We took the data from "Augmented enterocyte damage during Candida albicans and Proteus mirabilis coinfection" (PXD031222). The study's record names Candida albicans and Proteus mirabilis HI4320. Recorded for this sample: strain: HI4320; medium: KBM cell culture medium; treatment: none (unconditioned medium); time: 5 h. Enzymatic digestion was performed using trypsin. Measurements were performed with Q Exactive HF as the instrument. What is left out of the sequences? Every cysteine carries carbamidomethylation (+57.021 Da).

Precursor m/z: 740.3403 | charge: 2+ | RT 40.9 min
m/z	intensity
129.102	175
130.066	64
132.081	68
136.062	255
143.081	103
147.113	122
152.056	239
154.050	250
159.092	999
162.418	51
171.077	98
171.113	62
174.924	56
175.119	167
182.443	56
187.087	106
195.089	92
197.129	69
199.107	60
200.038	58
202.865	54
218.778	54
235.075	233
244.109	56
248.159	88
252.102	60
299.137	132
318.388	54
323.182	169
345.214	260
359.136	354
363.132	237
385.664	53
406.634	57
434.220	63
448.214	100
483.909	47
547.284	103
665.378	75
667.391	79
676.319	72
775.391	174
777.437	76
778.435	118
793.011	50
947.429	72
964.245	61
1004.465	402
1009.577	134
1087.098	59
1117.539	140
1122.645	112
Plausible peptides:
  SM(ox)QLGGDVEVSGER (0.99)
Modified residues: oxidation on M2; Molecular formula: C58H98N18O25S; Matched intensity: 28%; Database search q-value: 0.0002; Taxon: Proteus mirabilis
Matched peaks: 171.077: b2-CH4SO, 175.119: y1, 235.075: b2, 299.137: b3-CH4SO, 363.132: b3, 448.214: y4, 547.284: y5, 676.319: y6, 775.391: y7, 947.429: y9, 1004.465: y10, 1117.539: y11